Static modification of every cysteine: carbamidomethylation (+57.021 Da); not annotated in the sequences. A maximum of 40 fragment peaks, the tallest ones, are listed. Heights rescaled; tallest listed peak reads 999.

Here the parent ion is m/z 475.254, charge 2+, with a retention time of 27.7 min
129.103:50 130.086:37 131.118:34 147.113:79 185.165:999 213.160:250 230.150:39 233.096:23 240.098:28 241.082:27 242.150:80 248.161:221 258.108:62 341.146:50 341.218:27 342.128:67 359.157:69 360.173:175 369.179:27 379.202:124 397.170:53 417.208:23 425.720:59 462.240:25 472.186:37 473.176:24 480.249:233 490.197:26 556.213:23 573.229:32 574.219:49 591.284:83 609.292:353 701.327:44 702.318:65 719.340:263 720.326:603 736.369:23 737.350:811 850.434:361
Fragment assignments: {"y1+ +K": 147.113, "y2+ +T": 248.161, "y3+ +M": 379.202, "y4+ +T": 480.249, "y5+ +Q(+0.98)": 609.292, "y6+ +Q": 737.350, "y6++": 369.179, "y7+ +L": 850.434, "y7++": 425.720, "b2+ +VL": 213.160, "b3+ +Q": 341.218, "y1-H2O+": 129.103, "y1-NH3+": 130.086, "y2-H2O+": 230.150, "y4-H2O+": 462.240, "y5-H2O+": 591.284, "y6-H2O+": 719.340, "y6-NH3+": 720.326, "y6-H2O++": 360.173, "y7-NH3++": 417.208, "a2+": 185.165, "int(TM)": 233.096, "int(LQ)": 242.150, "int(QQ(+0.98))": 258.108, "int(QQ(+0.98)T-H2O)": 341.146, "int(QQ(+0.98)T)": 359.157, "int(QQ(+0.98)TM)": 490.197}
Proposed peptide: VLQQ(+0.98)TMTK 0.99
Modifications: deamidation on Q4
Calculated mass: 948.4950 Da
Intensity explained: 91%
Bonds covered: 7 of 7
Protein: Mitochondrial genome maintenance exonuclease 1 (MGME1, Q9BQP7)
Location: 136-143
Order not shown by the fragments: none

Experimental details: Derived from Homo sapiens. Proteins were subjected to digestion with trypsin. Method used for fragmentation: HCD.